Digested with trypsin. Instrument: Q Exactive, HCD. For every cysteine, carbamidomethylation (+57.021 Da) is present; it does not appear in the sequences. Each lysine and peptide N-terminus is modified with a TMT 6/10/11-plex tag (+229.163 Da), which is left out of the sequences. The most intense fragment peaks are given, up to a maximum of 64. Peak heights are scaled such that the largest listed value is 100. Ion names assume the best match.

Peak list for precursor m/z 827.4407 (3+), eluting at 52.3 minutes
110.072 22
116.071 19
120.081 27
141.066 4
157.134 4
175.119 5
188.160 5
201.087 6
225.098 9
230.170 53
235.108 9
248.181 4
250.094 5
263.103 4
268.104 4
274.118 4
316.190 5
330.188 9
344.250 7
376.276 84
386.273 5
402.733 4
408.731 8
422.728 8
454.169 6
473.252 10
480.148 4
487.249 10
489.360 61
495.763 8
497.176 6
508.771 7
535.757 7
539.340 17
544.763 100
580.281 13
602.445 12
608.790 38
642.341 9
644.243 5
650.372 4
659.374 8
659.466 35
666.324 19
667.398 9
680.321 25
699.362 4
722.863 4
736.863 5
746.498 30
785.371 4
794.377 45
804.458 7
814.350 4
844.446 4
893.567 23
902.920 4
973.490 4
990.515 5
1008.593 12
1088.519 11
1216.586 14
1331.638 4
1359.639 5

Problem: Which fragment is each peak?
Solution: 120.081 is imm(F), 201.087 is internal GE[Methyl], 230.170 is intact tag, 235.108 is internal FS, 263.103 is internal DF, 330.188 is b4²⁺, 376.276 is y1, 386.273 is b1, 422.728 is b6²⁺, 487.249 is b7²⁺, 489.360 is y2, 535.757 is b8-H2O²⁺, 544.763 is b8²⁺, 580.281 is b9²⁺, 602.445 is y3, 608.790 is b10²⁺, 642.341 is b4-NH3, 659.374 is b4, 659.466 is y4, 680.321 is b11²⁺, 699.362 is b5-NH3, 736.863 is b12²⁺, 746.498 is y5, 785.371 is b13-H2O²⁺, 794.377 is b13²⁺, 844.446 is b6, 893.567 is y6, 902.920 is b15-NH3²⁺, 973.490 is b7, 1008.593 is y7, 1088.519 is b8, 1216.586 is b10, 1331.638 is a11, 1359.639 is b11

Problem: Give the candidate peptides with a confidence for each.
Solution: RSGEGQEDAGE[Methyl]LDFSGLLK
Match confidence: fairly confident, 90%